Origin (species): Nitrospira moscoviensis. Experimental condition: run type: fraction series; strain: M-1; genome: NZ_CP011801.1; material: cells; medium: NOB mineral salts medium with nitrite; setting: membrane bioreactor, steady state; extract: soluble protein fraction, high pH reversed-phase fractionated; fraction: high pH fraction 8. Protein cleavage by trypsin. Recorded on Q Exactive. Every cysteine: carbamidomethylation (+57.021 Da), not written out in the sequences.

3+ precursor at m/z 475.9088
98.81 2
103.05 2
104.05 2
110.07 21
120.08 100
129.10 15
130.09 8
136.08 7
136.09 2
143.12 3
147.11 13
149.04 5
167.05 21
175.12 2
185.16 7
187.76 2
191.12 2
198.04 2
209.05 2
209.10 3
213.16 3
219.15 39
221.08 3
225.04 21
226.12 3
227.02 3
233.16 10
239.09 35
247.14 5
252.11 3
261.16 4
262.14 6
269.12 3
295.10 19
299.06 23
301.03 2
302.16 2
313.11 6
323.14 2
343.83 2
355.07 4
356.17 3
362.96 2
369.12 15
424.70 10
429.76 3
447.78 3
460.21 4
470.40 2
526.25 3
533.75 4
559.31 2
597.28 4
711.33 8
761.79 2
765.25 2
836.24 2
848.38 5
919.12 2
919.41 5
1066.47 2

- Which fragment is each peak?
  147.11 (y1); 262.14 (y2); 526.25 (y4); 597.28 (y5); 711.33 (y6); 356.17 (y6^2+); 848.38 (y7); 424.70 (y7^2+); 919.41 (y8); 460.21 (y8^2+); 1066.47 (y9); 533.75 (y9^2+); 247.14 (b2); 129.10 (y1-18); 130.09 (y1-17); 219.15 (a2); 185.16 (internal VI-28); 209.10 (internal AH); 213.16 (internal VI); 233.16 (internal IF-28); 252.11 (internal HN); 261.16 (internal IF); 323.14 (internal AHN); 110.07 (Imm-H); 120.08 (Imm-F); 136.08 (Imm-Y)

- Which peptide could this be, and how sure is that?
  1. FVIFAHNATYDK, probability 99%